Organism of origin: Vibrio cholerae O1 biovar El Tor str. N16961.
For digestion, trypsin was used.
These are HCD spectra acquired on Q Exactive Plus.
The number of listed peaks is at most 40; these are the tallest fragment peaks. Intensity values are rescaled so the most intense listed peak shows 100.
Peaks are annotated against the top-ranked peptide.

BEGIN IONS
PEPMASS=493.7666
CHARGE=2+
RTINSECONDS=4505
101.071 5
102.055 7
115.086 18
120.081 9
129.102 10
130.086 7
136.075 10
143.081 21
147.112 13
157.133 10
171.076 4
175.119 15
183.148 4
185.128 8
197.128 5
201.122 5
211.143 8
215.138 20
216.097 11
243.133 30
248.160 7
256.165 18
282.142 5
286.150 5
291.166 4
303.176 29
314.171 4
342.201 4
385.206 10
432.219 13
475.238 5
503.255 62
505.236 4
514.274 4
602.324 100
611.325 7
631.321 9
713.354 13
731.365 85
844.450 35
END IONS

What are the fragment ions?
175.119: y1
303.176: y2
432.219: y3
503.255: y4
602.324: y5
731.365: y6
844.450: y7
143.081: b2
256.165: b3
385.206: b4
286.150: y2-17
713.354: y6-18
115.086: a2
157.133: int(AL-28)
185.128: int(AL)
215.138: int(LE-28)
243.133: int(LE)
314.171: int(ALE)
342.201: int(LEV)
101.071: immonium Q
102.055: immonium E

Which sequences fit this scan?
#1 AALEVAEQR [99%]

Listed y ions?
y1, y2, y3, y4, y5, y6 and y7.